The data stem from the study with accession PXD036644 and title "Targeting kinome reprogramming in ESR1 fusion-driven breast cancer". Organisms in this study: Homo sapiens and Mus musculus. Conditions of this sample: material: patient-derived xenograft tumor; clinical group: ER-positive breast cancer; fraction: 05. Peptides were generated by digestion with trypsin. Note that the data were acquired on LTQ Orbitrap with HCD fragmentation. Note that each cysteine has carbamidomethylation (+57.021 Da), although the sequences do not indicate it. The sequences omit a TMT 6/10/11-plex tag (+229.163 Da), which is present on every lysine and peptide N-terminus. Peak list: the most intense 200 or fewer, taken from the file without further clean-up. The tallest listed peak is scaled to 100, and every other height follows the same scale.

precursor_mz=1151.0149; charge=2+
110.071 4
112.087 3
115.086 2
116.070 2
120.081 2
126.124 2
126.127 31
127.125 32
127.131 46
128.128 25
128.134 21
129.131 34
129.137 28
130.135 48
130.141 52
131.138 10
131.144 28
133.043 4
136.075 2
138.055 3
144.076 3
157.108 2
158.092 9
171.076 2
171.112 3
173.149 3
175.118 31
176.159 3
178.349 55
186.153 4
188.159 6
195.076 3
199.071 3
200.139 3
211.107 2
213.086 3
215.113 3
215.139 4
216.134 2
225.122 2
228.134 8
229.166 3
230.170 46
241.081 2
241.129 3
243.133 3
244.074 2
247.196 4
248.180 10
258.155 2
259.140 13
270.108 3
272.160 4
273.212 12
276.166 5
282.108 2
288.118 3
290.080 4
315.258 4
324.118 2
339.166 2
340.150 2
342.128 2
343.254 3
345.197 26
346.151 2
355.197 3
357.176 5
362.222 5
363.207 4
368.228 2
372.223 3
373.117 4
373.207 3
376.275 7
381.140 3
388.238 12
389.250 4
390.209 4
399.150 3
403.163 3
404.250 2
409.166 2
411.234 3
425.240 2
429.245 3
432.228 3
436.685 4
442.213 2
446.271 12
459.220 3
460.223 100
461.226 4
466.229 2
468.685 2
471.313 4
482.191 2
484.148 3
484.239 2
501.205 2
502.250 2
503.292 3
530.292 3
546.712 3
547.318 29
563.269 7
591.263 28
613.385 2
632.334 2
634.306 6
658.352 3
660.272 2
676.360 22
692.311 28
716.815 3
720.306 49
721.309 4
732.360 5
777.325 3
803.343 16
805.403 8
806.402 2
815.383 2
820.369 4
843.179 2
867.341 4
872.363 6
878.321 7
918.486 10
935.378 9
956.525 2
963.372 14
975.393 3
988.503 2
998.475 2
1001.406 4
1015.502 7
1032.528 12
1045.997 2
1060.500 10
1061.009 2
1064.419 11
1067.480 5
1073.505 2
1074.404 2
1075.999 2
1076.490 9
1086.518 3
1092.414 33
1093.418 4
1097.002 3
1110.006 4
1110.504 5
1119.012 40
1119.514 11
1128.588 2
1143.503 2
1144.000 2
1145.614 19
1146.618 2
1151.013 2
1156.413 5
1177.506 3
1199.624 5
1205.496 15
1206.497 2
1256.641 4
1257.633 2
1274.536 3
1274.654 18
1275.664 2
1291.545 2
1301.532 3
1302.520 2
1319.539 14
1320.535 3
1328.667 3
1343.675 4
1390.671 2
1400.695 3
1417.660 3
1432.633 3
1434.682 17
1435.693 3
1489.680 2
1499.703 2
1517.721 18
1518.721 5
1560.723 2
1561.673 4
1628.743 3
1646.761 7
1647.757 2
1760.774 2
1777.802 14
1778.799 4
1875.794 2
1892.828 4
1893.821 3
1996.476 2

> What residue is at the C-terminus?
It is arginine (R).

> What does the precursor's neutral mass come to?
2300.015 Da, where the mass equals 2 times (m/z − 1.00728).

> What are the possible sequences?
DDMEM[Oxidation]CELNLEETGLTR
Probability correct: 99%

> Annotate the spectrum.
R-17 immonium at 112.087, tag reporter at 126.124, tag reporter at 126.127, tag reporter at 127.125, tag reporter at 127.131, tag reporter at 128.128, tag reporter at 128.134, tag reporter at 129.131, tag reporter at 129.137, tag reporter at 130.135, tag reporter at 130.141, tag reporter at 131.138, tag reporter at 131.144, C(cam) immonium at 133.043, y1-18 at 157.108, y1-17 at 158.092, int GL at 171.112, y1 at 175.118, int LN-28 at 200.139, int LT at 215.139, int EL-18 at 225.122, int LN at 228.134, intact tag at 230.170, int EL at 243.133, y2-18 at 258.155, y2-17 at 259.140, int ETG-18 at 270.108, int TGL at 272.160, y2 at 276.166, int ETG at 288.118, int CE at 290.080, int ELN-18 at 339.166, b1 at 345.197, int ELN at 357.176, y3-17 at 372.223, int TGLT at 373.207, y3 at 389.250, int CEL at 403.163, y4-17 at 429.245, a2 at 432.228, b2-18 at 442.213, y4 at 446.271, b2 at 460.223, b2 iso1 at 461.226, y5-17 at 530.292, y5 at 547.318, a3 at 563.269, b3 at 591.263, y6-18 at 658.352, y6 at 676.360, a4 at 692.311, b4 at 720.306, b4 iso1 at 721.309, b5-64 at 803.343, y7 at 805.403, y7 iso1 at 806.402, b5 at 867.341, y8 at 918.486, b6-64 at 963.372, y9-17 at 1015.502, y9 at 1032.528, b7-64 at 1092.414, b7-64 iso1 at 1093.418, precursor-64^2 at 1119.012, precursor-64^2 iso1 at 1119.514, y10-17 at 1128.588, y10 at 1145.614, y10 iso1 at 1146.618, precursor^2 at 1151.013, b7 at 1156.413, b8-64 at 1205.496, b8-64 iso1 at 1206.497, y11-18 at 1256.641, y11-18 iso1 at 1257.633, y11 at 1274.654, y11 iso1 at 1275.664, b9-64 at 1319.539, b9-64 iso1 at 1320.535, y12-17 at 1417.660, b10-64 at 1432.633, y12 at 1434.682, y12 iso1 at 1435.693, y13-64 at 1517.721, y13-64 iso1 at 1518.721, b11-64 at 1561.673, y14-64 at 1646.761, y14-64 iso1 at 1647.757, y15-64 at 1777.802, y15-64 iso1 at 1778.799, y16-64 at 1892.828, y16-64 iso1 at 1893.821

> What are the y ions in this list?
y1, y2, y3, y4, y5, y6, y7, y8, y9, y10, y11 and y12.

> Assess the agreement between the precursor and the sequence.
The expected m/z is 1151.0159, making the error -0.9 ppm.